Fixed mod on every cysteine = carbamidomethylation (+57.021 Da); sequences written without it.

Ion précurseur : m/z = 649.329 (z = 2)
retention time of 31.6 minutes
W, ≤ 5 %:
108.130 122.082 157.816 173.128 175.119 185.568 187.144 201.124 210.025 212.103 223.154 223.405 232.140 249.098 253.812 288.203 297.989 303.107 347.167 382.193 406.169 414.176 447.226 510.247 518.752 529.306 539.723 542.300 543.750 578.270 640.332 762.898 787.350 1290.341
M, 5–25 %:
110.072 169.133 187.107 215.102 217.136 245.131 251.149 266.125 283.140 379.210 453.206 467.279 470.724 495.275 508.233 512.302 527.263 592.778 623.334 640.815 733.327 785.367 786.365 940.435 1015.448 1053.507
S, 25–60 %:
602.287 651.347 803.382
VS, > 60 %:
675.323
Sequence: IMIHQPMGGTGR
Assignment confidence: 99%
Not ruled out: none found
Theoretical neutral mass: 1296.6431 Da | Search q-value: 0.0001 | Organism: Synechocystis sp. | Residues whose order the peaks leave open: G8-T10
Explained peaks:
ion	m/z
y1	175.119
y2	232.140
y5	447.226
y6	578.270
y7	675.323
y8	803.382
y9	940.435
y9++	470.724
y10	1053.507
y10++	527.263
y11++	592.778
b2	245.131
b4	495.275
b5	623.334
y8-H2O	785.367
y8-NH3	786.365
y10-NH3++	518.752
a2	217.136
a4	467.279
prec-H2O++	640.332
prec-NH3++	640.815
int(IH-CO)	223.154
int(IH)	251.149
int(HQ)	266.125
int(IHQ)	379.210
int(MIH)	382.193
int(QPMG)	414.176
int(MIHQ)	510.247
Imm-H	110.072

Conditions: organism=Synechocystis sp. PCC 6803 substr. GT-S. Sample details: treatment: BS3 chemical cross-linking. Proteins were proteolysed with trypsin. The instrument used was Q Exactive HF.